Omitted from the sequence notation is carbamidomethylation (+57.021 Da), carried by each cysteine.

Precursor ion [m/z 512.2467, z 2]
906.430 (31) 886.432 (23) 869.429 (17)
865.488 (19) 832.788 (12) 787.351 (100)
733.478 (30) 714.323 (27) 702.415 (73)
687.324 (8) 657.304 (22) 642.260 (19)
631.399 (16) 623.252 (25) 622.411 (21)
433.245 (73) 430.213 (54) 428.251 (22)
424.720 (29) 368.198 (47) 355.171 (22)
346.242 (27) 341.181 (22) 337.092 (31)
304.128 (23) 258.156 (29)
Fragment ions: y7 (787.351); y8 +V (886.432); b6 (657.304); b7 +G (714.323)
Call: HVTFGDGYK (99%)
Modified residues: none | Molecular formula: C47H66N12O14 | Bond coverage: 4 of 8 | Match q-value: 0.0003 | Precursor neutral mass: 1022.479 Da | Order not fixed by the main ion series: T3-D6, Y8-K9

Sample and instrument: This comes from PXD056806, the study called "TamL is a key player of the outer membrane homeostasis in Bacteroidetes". Sample source (organism): Flavobacterium johnsoniae. Experimental condition: medium: CYE medium. The digestion used trypsin. Analysis was carried out on timsTOF Pro.